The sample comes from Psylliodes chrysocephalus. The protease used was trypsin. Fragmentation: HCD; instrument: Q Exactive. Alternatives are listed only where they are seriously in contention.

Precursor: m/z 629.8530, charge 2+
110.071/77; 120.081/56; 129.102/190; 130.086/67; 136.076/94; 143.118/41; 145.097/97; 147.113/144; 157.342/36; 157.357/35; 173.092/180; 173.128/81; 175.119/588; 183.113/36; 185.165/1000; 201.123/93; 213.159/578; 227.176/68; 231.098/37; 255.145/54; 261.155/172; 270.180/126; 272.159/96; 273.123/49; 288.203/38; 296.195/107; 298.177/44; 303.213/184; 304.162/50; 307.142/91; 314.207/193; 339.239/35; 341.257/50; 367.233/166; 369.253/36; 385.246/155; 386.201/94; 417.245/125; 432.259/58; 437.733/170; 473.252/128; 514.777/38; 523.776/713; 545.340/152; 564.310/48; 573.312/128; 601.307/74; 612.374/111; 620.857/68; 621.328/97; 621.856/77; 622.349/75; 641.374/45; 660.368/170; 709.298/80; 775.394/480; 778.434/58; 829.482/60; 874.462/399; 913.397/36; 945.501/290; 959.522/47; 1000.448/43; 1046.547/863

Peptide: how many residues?
11 residues long.

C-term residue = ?
That is arginine (R).

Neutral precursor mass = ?
The value is 1257.691 Da, the product of (m/z − 1.00728) and 2.

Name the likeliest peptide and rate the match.
LVTAVN[Deamidated]DIEKR
ID confidence: 99%
Alternative assignments: none found

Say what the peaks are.
TA-CO internal at 145.097, TA internal at 173.092, VT-CO internal at 173.128, y1 at 175.119, VT-H2O internal at 183.113, a2 at 185.165, VT internal at 201.123, b2 at 213.159, VTA internal at 272.159, b3-H2O at 296.195, y2 at 303.213, b3 at 314.207, b4-H2O at 367.233, b4 at 385.246, y3 at 432.259, y7++ at 437.733, y8++ at 473.252, y9-H2O++ at 514.777, y9++ at 523.776, y4 at 545.340, y10-H2O++ at 564.310, y10++ at 573.312, y5 at 660.368, y6 at 775.394, y7 at 874.462, y8 at 945.501, y9 at 1046.547

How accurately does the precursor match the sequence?
The m/z should be 629.8537 in theory, so the error is -1.1 ppm.

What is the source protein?
arginine kinase (PSYICH_LOCUS4145, A0A9P0CNS8), residues 246 to 256.

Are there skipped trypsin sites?
Count: 1. Location: after K10.

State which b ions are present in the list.
b2, b3 and b4.